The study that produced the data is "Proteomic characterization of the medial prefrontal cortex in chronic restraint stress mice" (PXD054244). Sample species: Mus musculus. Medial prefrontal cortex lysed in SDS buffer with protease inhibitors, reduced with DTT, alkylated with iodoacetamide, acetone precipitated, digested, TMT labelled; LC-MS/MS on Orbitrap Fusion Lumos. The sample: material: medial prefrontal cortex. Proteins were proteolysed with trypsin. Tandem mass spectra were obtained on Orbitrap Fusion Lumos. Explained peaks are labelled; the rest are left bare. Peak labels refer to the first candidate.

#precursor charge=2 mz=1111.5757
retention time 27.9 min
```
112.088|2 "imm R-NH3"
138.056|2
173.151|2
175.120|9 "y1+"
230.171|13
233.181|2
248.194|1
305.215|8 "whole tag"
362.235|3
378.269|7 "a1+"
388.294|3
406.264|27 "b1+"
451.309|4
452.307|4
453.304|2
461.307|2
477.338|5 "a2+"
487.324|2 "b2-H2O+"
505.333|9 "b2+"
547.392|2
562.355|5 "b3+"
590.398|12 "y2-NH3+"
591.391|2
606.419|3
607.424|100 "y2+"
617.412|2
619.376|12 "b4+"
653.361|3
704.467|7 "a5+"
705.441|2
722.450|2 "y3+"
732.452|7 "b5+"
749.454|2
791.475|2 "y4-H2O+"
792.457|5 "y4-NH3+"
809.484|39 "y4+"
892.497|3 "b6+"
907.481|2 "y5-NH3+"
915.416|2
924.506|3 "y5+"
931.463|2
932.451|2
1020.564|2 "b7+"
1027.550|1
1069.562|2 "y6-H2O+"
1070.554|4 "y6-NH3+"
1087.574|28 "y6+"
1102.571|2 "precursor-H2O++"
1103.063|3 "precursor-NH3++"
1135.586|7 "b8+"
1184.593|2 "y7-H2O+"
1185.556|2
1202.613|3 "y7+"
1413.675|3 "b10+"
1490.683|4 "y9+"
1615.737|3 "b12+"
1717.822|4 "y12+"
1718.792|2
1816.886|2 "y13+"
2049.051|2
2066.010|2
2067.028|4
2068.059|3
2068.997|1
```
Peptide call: (+304.21)-TVGGIC(+57.02)QDYDSDK(+304.21)R (confident)
Explained intensity: 81%; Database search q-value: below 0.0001; Precursor neutral mass: 2221.137 Da